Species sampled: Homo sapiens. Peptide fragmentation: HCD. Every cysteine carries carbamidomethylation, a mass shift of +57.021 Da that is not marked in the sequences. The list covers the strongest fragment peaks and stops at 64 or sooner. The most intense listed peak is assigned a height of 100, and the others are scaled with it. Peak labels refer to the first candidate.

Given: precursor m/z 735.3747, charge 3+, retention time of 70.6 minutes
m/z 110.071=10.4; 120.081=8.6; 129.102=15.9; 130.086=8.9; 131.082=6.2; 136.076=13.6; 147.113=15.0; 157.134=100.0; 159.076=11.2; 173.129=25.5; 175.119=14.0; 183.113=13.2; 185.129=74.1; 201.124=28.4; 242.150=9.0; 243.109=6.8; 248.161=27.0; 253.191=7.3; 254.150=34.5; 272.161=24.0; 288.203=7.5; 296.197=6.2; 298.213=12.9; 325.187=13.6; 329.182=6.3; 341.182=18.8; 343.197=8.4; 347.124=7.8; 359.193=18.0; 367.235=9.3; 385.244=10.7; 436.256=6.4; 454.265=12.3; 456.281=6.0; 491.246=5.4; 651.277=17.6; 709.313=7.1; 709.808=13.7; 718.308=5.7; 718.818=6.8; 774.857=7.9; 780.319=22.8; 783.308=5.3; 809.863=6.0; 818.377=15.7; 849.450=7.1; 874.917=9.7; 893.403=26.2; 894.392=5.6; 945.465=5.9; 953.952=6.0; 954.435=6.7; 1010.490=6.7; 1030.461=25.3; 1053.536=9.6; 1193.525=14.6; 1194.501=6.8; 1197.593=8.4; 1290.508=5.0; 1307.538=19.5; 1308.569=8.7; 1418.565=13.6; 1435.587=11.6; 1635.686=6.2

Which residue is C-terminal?
It is lysine (K).

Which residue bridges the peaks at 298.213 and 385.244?
The gap equals 87.031 and corresponds to serine (S), which has a residue mass of 87.032.

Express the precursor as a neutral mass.
2203.102 Da. Working: subtract the proton mass 1.00728 from the m/z, then multiply by 3.

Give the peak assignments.
110.071 is Imm-H, 129.102 is y_1-H2O, 130.086 is y_1-NH3, 131.082 is internal-SA-CO, 136.076 is Imm-Y, 147.113 is y_1, 157.134 is a_2, 159.076 is internal-SA, 173.129 is internal-LS-CO, 183.113 is internal-LS-H2O, 185.129 is b_2, 201.124 is internal-LS, 242.150 is internal-IQ, 243.109 is internal-QN, 248.161 is y_2, 254.150 is internal-LSA-H2O, 272.161 is internal-LSA, 298.213 is b_3, 329.182 is internal-SIQ, 359.193 is y_3-H2O, 367.235 is b_4-H2O, 385.244 is b_4, 456.281 is b_5, 491.246 is y_4, 651.277 is y_5, 709.313 is y_11-H2O 2+, 709.808 is y_11-NH3 2+, 774.857 is y_12 2+, 780.319 is y_6, 809.863 is y_13-NH3 2+, 818.377 is y_13 2+, 874.917 is y_14 2+, 893.403 is y_7, 953.952 is y_16 2+, 1010.490 is y_17 2+, 1030.461 is y_8, 1193.525 is y_9

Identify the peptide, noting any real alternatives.
ALLSALSIQNYHLECNETK
Estimated probability: 0.99